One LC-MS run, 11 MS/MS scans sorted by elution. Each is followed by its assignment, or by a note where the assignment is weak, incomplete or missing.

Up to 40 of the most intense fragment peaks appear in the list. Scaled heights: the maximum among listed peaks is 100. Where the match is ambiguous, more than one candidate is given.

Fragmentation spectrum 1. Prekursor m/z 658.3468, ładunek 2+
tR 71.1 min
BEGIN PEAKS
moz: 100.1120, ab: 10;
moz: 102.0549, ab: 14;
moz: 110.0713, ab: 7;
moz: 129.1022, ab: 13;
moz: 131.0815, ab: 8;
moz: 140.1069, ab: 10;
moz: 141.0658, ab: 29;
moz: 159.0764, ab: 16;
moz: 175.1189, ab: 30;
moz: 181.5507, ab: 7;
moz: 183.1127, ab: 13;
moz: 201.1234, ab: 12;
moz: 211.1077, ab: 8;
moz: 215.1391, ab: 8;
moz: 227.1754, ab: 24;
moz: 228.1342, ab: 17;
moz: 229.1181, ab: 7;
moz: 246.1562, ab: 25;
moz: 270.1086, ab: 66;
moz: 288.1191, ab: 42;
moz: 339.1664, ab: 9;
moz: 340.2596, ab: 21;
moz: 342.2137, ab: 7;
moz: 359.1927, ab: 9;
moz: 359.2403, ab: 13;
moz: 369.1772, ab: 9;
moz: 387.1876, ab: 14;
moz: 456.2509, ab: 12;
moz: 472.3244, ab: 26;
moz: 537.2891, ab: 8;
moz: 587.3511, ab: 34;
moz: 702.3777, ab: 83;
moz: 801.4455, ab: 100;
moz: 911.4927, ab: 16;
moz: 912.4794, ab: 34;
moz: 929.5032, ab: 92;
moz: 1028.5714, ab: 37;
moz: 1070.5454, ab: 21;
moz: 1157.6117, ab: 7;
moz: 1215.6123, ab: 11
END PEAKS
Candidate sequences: {"GTEVQVDDIK[+56.0262]R": 0.90}
Mods: propionylation on K10
Source protein: RuvB-like 2 (RUVBL2, Q9Y230)
Interpreted peaks: E immonium at 102.05, a2 at 131.08, b2-H2O at 141.07, b2 at 159.08, y1 at 175.12, int(EV-CO) at 201.12, int(EV-H2O) at 211.11, int(VQ) at 228.13, int(EV) at 229.12, b3-H2O at 270.11, b3 at 288.12, y2-NH3 at 342.21, a4 at 359.19, y2 at 359.24, b4-H2O at 369.18, b4 at 387.19, y7-H2O 2+ at 456.25, y3 at 472.32, y4 at 587.35, y5 at 702.38, y6 at 801.45, y7-H2O at 911.49, y7-NH3 at 912.48, y7 at 929.50, y8 at 1028.57, y9 at 1157.61

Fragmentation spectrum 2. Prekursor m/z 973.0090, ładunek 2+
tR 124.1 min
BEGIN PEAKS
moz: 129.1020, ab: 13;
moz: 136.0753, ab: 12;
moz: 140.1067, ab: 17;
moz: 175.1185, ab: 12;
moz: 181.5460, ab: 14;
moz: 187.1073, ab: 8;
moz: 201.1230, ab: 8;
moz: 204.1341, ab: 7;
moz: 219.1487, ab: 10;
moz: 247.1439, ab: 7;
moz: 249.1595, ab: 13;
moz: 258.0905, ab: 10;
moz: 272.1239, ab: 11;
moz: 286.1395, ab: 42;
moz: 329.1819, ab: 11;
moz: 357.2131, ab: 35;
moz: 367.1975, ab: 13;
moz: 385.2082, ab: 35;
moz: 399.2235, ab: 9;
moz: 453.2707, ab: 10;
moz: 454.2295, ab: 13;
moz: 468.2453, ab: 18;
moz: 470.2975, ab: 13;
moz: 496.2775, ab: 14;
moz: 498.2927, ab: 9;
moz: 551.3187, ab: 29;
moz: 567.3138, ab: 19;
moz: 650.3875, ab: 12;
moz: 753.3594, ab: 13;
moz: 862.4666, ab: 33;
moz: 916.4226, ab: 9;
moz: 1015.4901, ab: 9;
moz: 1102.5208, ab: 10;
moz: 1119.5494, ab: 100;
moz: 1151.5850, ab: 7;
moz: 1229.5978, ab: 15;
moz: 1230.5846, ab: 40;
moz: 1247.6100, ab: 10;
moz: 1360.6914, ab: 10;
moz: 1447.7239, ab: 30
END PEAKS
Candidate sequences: {"LGDVISIQPC[+57.0215]PDVK[+56.0262]YGK": 0.90}
Mods: carbamidomethylation on C10 and propionylation on K14
Source protein: Transitional endoplasmic reticulum ATPase (VCP, P55072)
Interpreted peaks: y1-H2O at 129.10, Y immonium at 136.08, y2-NH3 at 187.11, int(IS) at 201.12, y2 at 204.13, int(PC[+57.0215]) at 258.09, int(GDV) at 272.12, b3 at 286.14, int(SIQ) at 329.18, a4 at 357.21, y3 at 367.20, b4 at 385.21, int(DVK[+56.0262]) at 399.22, a5 at 470.30, int(PDVK[+56.0262]) at 496.28, b5 at 498.29, y4 at 551.32, b6-H2O at 567.31, y5 at 650.39, int(PC[+57.0215]PDVK[+56.0262]) at 753.36, y7 at 862.47, y9-NH3 at 1102.52, y9 at 1119.55, y10-H2O at 1229.60, y10-NH3 at 1230.58, y10 at 1247.61, y11 at 1360.69, y12 at 1447.72

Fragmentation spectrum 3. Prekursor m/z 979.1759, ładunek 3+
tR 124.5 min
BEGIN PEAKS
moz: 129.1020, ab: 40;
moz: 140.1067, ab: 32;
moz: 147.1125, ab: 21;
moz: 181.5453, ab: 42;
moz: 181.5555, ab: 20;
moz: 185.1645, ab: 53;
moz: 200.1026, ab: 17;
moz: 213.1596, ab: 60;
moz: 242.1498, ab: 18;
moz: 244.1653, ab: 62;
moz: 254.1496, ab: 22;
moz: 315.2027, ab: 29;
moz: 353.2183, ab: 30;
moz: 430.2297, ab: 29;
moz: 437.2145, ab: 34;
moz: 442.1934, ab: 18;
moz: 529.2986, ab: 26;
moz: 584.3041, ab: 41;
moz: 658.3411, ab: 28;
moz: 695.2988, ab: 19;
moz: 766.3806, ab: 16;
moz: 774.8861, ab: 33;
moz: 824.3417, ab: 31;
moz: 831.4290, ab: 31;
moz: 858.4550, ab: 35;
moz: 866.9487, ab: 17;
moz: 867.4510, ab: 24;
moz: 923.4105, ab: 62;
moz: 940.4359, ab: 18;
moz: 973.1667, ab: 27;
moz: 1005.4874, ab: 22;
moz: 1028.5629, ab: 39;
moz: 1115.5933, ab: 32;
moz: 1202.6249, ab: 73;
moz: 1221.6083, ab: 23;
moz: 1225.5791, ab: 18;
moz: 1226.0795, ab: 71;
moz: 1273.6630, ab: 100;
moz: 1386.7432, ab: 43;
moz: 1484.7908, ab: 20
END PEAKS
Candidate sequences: {"KN[+0.9840]HEEEVK[+56.0262]GLQAQIASSGLTVEVDAPK via the M+1 peak": 0.40}
Interpreted peaks: y1-H2O at 129.10, y1 at 147.11, int(QA) at 200.10, int(K[+56.0262]G) at 242.15, y2 at 244.17, y3 at 315.20, y4 at 430.23, y5 at 529.30, y6 at 658.34, b13 2+ at 774.89, b14 2+ at 831.43, y8 at 858.46, b15 2+ at 866.95, b15 2+ isotope at 867.45, parent-NH3 3+ at 973.17, y10 at 1028.56, y11 at 1115.59, y12 at 1202.62, b10 at 1221.61, y13 at 1273.66, y14 at 1386.74

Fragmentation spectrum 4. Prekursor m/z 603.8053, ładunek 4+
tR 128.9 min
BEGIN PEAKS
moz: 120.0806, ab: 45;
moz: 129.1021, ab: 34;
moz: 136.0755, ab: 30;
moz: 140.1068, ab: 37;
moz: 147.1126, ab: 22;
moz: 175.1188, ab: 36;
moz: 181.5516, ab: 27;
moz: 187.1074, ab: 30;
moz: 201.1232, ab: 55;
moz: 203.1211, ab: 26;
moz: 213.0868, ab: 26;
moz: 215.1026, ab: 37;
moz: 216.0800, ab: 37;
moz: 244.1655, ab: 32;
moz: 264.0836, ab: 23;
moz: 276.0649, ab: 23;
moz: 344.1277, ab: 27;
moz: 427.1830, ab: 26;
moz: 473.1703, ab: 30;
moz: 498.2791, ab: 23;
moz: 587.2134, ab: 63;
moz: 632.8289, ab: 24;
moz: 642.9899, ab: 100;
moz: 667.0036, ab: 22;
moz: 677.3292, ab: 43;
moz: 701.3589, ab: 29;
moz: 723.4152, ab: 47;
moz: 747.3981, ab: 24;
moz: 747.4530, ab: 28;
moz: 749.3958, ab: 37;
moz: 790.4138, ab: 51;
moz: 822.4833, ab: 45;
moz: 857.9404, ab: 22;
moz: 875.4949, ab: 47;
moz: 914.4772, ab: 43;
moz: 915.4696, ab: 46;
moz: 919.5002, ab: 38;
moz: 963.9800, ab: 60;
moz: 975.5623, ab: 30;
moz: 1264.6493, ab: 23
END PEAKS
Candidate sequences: {"VDISAPDVDVHGPDWHLK[+56.0262]MPK": 0.35}
Interpreted peaks: y1-H2O at 129.10, y1 at 147.11, a2 at 187.11, b2 at 215.10, y2 at 244.17, int(PDVD) at 427.18, y7 2+ at 498.28, y10 2+ at 632.83, y16 3+ at 642.99, y11 2+ at 701.36, y14 2+ at 857.94, y16 2+ at 963.98, y10 at 1264.65

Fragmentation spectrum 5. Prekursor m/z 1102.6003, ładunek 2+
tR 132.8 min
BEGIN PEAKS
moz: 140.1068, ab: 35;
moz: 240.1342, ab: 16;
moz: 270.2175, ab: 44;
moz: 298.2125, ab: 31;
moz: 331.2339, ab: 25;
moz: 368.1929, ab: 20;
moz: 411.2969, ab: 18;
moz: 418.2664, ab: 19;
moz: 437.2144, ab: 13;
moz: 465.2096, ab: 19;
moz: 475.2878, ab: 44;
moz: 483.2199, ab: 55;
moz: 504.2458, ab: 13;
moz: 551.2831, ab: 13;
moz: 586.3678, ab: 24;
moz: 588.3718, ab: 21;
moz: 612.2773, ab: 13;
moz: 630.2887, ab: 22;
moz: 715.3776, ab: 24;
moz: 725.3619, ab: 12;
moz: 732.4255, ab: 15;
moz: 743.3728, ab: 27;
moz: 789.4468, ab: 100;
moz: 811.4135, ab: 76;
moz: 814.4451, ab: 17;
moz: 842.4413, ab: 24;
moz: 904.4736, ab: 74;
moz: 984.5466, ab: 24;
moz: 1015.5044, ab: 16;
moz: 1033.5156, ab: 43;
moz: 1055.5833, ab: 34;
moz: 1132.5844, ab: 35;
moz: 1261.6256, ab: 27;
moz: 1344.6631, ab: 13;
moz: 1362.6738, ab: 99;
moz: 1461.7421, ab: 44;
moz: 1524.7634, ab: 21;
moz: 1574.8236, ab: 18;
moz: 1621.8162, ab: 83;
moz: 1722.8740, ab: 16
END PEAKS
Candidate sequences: {"K[+56.0262]ILATPPQEDAPSVDIANIR": 0.40}
Interpreted peaks: a2 at 270.22, b2 at 298.21, b3 at 411.30, y5 at 586.37, y15 2+ at 811.41, y9 at 984.55, y10 at 1055.58, b10-NH3 at 1132.58, y14 at 1524.76, y15 at 1621.82, y16 at 1722.87

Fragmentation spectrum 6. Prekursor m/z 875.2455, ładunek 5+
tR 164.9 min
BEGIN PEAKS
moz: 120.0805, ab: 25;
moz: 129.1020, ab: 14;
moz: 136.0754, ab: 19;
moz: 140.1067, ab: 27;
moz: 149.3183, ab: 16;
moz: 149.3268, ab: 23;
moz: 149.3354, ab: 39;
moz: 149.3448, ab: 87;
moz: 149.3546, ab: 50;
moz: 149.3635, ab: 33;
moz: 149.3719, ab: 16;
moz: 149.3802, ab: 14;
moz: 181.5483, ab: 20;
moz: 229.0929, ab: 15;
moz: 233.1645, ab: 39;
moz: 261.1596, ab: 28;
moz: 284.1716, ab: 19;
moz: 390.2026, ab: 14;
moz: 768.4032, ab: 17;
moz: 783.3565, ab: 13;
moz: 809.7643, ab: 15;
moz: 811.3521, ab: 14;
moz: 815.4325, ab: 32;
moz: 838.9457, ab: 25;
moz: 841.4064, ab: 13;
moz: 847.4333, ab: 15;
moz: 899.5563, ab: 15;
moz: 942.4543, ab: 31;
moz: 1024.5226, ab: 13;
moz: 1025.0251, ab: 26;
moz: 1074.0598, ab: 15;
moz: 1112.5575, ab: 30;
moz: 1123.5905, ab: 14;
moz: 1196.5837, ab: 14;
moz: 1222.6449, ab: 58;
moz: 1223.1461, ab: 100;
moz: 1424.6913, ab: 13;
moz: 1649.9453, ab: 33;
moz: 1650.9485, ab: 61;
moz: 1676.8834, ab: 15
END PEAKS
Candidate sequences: {"LFEYKEDSK[+56.0262]LDYNNIPTVVFSHPPIGTVGLTEDEAIHK": 0.30, "LFEYK[+56.0262]EDSKLDYNNIPTVVFSHPPIGTVGLTEDEAIHK": 0.10}
These differ only in where the modification sits.
Interpreted peaks for the first candidate: F immonium at 120.08, y1-H2O at 129.10, Y immonium at 136.08, a2 at 233.16, b2 at 261.16, y2 at 284.17, b3 at 390.20, y23 3+ at 815.43, y16 2+ at 838.95, y7 at 841.41, y8 at 942.45, y19 2+ at 1024.52, y19 2+ isotope at 1025.03, y20 2+ at 1074.06, y10 at 1112.56, y21 2+ at 1123.59, b9 at 1196.58, y23 2+ at 1222.64, y23 2+ isotope at 1223.15, b11 at 1424.69, y16 at 1676.88

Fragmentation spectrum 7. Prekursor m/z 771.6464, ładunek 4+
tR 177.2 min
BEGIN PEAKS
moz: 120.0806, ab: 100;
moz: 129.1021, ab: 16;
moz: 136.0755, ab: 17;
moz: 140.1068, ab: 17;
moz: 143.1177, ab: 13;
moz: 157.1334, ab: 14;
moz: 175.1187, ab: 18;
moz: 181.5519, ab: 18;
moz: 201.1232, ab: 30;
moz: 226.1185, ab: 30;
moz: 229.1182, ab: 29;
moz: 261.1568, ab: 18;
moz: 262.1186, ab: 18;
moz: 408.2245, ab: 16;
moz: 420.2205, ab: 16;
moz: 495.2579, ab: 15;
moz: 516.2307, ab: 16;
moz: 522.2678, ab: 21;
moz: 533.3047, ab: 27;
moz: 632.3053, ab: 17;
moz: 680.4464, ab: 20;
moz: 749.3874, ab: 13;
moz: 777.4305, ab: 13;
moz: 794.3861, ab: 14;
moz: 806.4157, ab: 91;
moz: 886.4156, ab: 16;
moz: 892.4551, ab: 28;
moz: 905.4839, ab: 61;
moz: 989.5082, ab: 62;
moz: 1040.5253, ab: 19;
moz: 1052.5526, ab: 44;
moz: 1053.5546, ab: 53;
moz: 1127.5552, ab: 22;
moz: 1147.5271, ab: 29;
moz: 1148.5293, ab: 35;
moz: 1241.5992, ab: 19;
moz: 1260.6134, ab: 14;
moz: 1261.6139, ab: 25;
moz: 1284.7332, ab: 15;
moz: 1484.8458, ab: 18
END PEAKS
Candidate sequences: {"GTLK[+57.0215]GHNGWVTQIATTPQFPDMILSASR": 0.30, "GTLKGH[+57.0215]NGWVTQIATTPQFPDMILSASR": 0.05}
These differ only in where the modification sits.
Interpreted peaks for the first candidate: F immonium at 120.08, y1 at 175.12, y4 at 420.22, y9 2+ at 495.26, y5 at 533.30, y7 at 777.43, y8 at 892.46, y9 at 989.51

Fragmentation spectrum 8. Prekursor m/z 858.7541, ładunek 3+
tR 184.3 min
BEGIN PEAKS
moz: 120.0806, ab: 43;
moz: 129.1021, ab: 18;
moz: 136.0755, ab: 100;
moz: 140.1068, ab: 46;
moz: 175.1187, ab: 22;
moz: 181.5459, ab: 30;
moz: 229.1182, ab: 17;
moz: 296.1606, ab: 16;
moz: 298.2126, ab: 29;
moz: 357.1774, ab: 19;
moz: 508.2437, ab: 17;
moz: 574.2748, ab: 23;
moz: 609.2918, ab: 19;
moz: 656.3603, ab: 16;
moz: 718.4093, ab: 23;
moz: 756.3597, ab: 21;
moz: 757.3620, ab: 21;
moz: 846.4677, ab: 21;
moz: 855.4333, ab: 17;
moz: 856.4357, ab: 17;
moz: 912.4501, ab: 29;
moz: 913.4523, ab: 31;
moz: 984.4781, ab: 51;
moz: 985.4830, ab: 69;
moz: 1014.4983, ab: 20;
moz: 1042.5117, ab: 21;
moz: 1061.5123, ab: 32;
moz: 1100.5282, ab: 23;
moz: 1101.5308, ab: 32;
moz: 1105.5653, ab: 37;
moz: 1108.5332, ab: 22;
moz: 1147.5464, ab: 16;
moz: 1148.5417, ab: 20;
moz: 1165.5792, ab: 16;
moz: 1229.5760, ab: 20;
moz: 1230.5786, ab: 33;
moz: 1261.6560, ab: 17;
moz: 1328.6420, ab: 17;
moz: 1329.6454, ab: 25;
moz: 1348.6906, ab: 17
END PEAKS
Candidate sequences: {"IK[+56.0262]WGDAGAEYVVESTGVFTTMEK": 0.85}
Mods: propionylation on K2
Source protein: Glyceraldehyde-3-phosphate dehydrogenase (GAPDH, P04406)
Interpreted peaks: F immonium at 120.08, y1-H2O at 129.10, Y immonium at 136.08, b2 at 298.21, y4 at 508.24, b10 2+ at 574.27, y5 at 609.29, y6 at 756.36, b8 at 855.43, b8 isotope at 856.44, y8 at 912.45, y8 isotope at 913.45, b9 at 984.48, y10 at 1100.53, y10 isotope at 1101.53, b10 at 1147.55, b10 isotope at 1148.54, y11 at 1229.58, y12 at 1328.64, y12 isotope at 1329.65

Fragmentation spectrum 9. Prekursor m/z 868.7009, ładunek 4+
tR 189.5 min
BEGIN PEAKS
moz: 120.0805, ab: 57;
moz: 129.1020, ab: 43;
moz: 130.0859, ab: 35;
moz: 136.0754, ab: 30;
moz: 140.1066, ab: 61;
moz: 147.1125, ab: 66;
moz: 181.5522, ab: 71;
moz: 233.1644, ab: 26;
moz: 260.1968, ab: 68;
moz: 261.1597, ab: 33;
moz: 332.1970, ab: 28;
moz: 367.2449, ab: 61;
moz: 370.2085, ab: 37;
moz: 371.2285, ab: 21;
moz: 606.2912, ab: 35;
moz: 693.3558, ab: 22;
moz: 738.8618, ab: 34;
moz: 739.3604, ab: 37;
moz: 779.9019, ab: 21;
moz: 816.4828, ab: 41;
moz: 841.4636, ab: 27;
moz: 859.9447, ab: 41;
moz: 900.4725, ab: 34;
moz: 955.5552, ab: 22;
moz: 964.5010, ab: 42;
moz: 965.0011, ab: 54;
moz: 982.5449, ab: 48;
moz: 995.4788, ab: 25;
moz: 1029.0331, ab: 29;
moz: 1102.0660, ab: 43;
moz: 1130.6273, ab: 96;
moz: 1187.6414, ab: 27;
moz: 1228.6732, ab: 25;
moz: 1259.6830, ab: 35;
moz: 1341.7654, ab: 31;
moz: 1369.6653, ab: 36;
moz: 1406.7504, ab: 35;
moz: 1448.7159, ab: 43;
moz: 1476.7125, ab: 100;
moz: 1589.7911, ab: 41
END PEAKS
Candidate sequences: {"NAK[+56.0262]ISSLLEEQFQQGK[+56.0262]LLAC[+57.0215]IASRPGQC[+57.0215]GR": 0.40}
Interpreted peaks: F immonium at 120.08, b3 at 370.21, y14 2+ at 779.90, y16 2+ at 900.47, y17 2+ at 964.50, y17 2+ isotope at 965.00, y19 2+ at 1102.07

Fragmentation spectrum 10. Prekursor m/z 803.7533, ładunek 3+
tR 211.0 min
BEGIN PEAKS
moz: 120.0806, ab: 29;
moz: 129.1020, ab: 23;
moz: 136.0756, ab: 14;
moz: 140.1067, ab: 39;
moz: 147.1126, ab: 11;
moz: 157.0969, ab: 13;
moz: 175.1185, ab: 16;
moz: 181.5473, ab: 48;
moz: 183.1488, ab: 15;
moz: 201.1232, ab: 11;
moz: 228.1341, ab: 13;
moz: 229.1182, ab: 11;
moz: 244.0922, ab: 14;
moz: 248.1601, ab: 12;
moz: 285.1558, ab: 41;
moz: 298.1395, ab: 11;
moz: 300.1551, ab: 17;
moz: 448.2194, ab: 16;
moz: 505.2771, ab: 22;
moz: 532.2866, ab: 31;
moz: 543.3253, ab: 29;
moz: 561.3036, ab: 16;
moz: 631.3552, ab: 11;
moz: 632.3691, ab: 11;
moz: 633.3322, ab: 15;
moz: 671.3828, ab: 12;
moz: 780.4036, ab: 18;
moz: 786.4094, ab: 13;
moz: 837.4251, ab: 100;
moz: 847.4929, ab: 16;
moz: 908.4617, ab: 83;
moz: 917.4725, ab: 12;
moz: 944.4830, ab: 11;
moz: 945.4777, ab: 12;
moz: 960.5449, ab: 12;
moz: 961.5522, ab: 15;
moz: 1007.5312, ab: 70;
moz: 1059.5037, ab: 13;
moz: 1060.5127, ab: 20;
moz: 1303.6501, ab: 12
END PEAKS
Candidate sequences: {"GVQYLNEIK[+56.0262]DSVVAGFQWATK": 0.90}
Mods: propionylation on K9
Source protein: Elongation factor 2 (EEF2, P13639)
Interpreted peaks: F immonium at 120.08, a2 at 129.10, Y immonium at 136.08, y1 at 147.11, b2 at 157.10, int(VQ) at 228.13, int(NE) at 244.09, y2 at 248.16, b3 at 285.16, int(K[+56.0262]D) at 300.16, b4 at 448.22, y4 at 505.28, b5 at 561.30, y5 at 633.33, y6 at 780.40, y7 at 837.43, y8 at 908.46, b8 at 917.47, b17-NH3 2+ at 944.48, y9 at 1007.53, b11 at 1303.65

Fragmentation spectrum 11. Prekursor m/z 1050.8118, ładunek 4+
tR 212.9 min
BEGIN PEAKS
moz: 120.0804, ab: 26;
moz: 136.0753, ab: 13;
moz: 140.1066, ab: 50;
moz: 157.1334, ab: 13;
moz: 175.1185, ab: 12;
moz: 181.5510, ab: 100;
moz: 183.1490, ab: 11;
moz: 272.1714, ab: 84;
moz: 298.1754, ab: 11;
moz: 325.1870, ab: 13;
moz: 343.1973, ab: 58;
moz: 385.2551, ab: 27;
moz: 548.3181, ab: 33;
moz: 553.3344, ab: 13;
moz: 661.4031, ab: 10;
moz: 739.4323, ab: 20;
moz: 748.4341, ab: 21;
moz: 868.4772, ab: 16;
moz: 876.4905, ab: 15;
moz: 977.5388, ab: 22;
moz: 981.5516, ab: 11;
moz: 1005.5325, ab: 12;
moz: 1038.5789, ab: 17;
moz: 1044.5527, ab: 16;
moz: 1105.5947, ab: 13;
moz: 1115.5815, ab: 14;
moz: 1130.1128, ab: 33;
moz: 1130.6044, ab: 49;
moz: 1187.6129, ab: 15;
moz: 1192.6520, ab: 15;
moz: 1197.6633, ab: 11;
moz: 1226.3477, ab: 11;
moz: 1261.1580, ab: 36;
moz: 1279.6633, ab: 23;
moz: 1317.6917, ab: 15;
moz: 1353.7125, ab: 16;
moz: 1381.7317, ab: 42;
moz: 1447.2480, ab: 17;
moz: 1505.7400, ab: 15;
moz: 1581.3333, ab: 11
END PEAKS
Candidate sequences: {"TGK[+56.0262]PLSVELGPGIMGAIFDGIQRPLSDISSQTQSIYIPR via the M+2 peak": 0.90}
Mods: propionylation on K3
Source protein: V-type proton ATPase catalytic subunit A (ATP6V1A, P38606)
Interpreted peaks: F immonium at 120.08, Y immonium at 136.08, y1 at 175.12, y2 at 272.17, int(PLS) at 298.18, b3-H2O at 325.19, b3 at 343.20, y3 at 385.26, y4 at 548.32, b5 at 553.33, y5 at 661.40, b7 at 739.43, y6 at 748.43, b8 at 868.48, y7 at 876.49, y8 at 977.54, b9 at 981.55, b10 at 1038.58, y9 at 1105.59, y20 2+ at 1130.11, y21 2+ at 1187.61, b12 at 1192.65, y22 2+ at 1261.16, y11 at 1279.66, y23 2+ at 1317.69, y25 2+ at 1381.73, y26 2+ at 1447.25

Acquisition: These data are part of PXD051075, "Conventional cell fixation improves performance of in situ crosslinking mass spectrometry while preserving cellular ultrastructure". Species listed for the study: Escherichia coli and Homo sapiens. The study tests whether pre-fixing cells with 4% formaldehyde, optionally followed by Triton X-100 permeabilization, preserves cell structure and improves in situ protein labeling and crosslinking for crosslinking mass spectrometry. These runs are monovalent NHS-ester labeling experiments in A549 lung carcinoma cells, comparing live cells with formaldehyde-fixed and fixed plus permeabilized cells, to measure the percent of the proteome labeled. The sample: strain: A549; material: cells; treatment: no fixation; dose: 1 mM labeling reagent; time: 30 min labeling; medium: Ham's F-12K with 10% FBS. The protein sample was treated with trypsin for digestion. Note that the data were acquired on Orbitrap Eclipse with HCD fragmentation.